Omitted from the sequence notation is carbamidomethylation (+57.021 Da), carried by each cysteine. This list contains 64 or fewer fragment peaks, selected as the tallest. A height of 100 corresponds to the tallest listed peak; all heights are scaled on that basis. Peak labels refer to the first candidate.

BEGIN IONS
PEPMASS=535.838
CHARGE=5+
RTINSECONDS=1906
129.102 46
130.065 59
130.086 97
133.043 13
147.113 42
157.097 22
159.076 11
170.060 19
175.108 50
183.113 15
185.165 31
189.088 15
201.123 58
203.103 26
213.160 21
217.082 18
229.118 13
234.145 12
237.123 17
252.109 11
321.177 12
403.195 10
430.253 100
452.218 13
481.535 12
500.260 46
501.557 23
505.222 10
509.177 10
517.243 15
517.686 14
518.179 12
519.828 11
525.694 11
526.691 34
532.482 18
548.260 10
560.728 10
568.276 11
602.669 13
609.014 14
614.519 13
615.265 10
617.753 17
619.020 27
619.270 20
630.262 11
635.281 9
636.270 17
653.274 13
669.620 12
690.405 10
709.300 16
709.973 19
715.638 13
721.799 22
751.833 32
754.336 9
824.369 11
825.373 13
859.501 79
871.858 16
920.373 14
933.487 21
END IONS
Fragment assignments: 147.11 is y1, 234.15 is y2, 321.18 is y3, 452.22 is y4, 920.37 is y8, 560.73 is y10++, 617.75 is y11++, 653.27 is y12++, 721.80 is y13++, 481.54 is y13+++, 669.62 is y18+++, 203.10 is b2, 129.10 is y1-H2O, 130.09 is y1-NH3, 175.11 is a2, 133.04 is Imm-C(cam)
Best match: TTSEIHTYTAQHANAECGNHMSSK (0.99)
Modified residues: only the fixed ones
Intensity explained: 29%
Cleavages seen: 11 of 23
Species: Trichoplusia ni
Observed mass: 2674.154 Da

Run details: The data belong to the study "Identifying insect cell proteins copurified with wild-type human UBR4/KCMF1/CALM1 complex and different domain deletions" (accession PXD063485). Sampled organism(s): Trichoplusia ni. Recorded for this sample: strain: High Five cells; material: purified recombinant human UBR4/KCMF1/CALM1 complex with copurified insect proteins; extract: HisTrap affinity and size-exclusion purification. Enzyme: trypsin. The instrument was Orbitrap Exploris 480, and the fragmentation method was HCD.